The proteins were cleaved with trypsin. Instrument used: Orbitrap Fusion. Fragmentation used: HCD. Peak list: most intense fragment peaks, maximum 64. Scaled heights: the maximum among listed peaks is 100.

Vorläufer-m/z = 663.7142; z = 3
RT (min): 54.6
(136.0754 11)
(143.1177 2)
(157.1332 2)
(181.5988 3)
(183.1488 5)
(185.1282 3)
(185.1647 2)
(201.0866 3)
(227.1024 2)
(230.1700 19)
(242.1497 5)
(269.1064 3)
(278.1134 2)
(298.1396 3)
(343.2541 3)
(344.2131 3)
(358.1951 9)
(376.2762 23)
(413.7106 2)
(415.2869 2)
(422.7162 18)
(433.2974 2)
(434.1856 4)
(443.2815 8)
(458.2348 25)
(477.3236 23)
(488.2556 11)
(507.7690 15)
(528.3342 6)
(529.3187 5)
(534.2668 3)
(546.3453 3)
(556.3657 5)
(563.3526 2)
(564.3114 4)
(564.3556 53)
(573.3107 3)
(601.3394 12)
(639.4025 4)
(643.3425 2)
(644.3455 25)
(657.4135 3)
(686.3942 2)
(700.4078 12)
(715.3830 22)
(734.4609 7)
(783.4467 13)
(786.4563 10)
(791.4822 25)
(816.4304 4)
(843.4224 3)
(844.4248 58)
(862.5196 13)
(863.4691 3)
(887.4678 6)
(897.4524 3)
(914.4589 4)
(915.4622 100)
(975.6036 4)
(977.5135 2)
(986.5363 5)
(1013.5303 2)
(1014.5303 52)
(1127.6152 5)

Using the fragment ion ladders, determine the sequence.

At charge 3+, a precursor m/z of 663.7142 gives a neutral mass of 1988.121 Da.

y ladder, starting at 19.018 for water plus a proton, read from the C-terminus:
y1 376.2762: +357.2584 = K(+229.16)
y2 477.3236: +101.0474 = T
y3 564.3556: +87.0320 = S
y5 734.4609: +170.1053 = maybe A + V, or G + L/I; order not shown
y6 791.4822: +57.0213 = G
y7 862.5196: +71.0374 = A
y8 975.6036: +113.0840 = L/I
Intact peptide (MH+) less the final y ion: 1013.52 = a stretch of undetermined residues

Beginning at a proton (1.007), read the b ions from the N-terminus:
b1 343.2541: +342.2468 = L/I with the terminal +229.16
b? 529.3187: +186.0646 = maybe W, or A + D, or E + G; order not shown
b? 644.3455: +115.0268 = D
b? 715.3830: +71.0375 = A
b? 844.4248: +129.0418 = E
b? 915.4622: +71.0374 = A
b? 1014.5303: +99.0681 = V
b? 1127.6152: +113.0849 = L/I

Putting the steps together: [TMT6plex]-L[186.0646 Da]DAEAVLAG[170.1053 Da]STK[TMT6plex]. This is not a full sequence. Mass does not tell L from I, so L stands for either.

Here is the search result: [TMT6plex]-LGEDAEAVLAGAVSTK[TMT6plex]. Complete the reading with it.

186.0646 Da is GE, whose residues add up to 186.064.
170.1053 Da is AV, whose residues add up to 170.106.
The peptide's calculated mass is 1988.120 Da.

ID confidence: secure
Identified fragments: 157.13 (internal-LA-CO), 185.13 (internal-LA), 201.09 (internal-AE), 230.17 (tag ion), 242.15 (internal-LAG), 343.25 (b1+), 376.28 (y1+), 477.32 (y2+), 529.32 (b3+), 546.35 (y3-H2O+), 564.36 (y3+), 644.35 (b4+), 715.38 (b5+), 734.46 (y5+), 791.48 (y6+), 816.43 (a6+), 844.42 (b6+), 862.52 (y7+), 887.47 (a7+), 897.45 (b7-H2O+), 915.46 (b7+), 975.60 (y8+), 986.54 (a8+), 1014.53 (b8+), 1127.62 (b9+)
Further peaks fit a co-eluting peptide: [TMT6plex]-EEIVYNLDPLNNLGR (3+, m/z 663.36): 488.26 (b2+), 573.31 (y5+), 601.34 (b3+), 686.39 (y6+), 700.41 (b4+), 783.45 (y7+), 863.47 (b5+), 977.51 (b6+)